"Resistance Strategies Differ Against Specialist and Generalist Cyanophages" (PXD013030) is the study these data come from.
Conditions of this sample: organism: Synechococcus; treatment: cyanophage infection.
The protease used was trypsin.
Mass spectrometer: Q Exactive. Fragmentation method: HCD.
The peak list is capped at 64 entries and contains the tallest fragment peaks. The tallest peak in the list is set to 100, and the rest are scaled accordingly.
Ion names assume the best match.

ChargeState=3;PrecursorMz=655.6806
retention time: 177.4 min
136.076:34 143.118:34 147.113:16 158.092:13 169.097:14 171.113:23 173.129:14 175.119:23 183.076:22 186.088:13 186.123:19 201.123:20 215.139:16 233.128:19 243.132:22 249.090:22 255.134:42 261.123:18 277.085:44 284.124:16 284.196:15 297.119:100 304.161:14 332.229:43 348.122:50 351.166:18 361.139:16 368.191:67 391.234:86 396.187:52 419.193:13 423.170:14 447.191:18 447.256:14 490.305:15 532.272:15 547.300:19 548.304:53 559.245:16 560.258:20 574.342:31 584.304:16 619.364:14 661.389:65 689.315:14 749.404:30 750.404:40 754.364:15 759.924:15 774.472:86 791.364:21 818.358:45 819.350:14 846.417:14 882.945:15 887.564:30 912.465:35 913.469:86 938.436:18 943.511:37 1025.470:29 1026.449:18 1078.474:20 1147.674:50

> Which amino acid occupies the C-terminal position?
Lysine (K)

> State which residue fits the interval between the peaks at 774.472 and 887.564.
The difference is 113.092, which corresponds to leucine or isoleucine (L/I), residue mass 113.084.

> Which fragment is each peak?
immonium Y 136.076, y1 147.113, a2 249.090, b2 277.085, b3-CH4SO 284.124, int. AVL 284.196, y2 332.229, b3 348.122, a4 419.193, b4 447.191, y3 447.256, y4 548.304, y9(2+) 574.342, y5 661.389, b6 689.315, b7-CH4SO 754.364, y12(2+) 759.924, y6 774.472, b7 818.358, y7 887.564, b9 1078.474, y9 1147.674

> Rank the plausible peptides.
M(+15.99)EAVLEEPYILLTDK(+57.02)K (confidence 0.85)

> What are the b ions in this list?
b2, b3, b4, b6, b7 and b9.

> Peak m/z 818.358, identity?
m/z: 818.358 | Ion: b7 | Description: the first 7 residues (MEAVLEE), charge 1+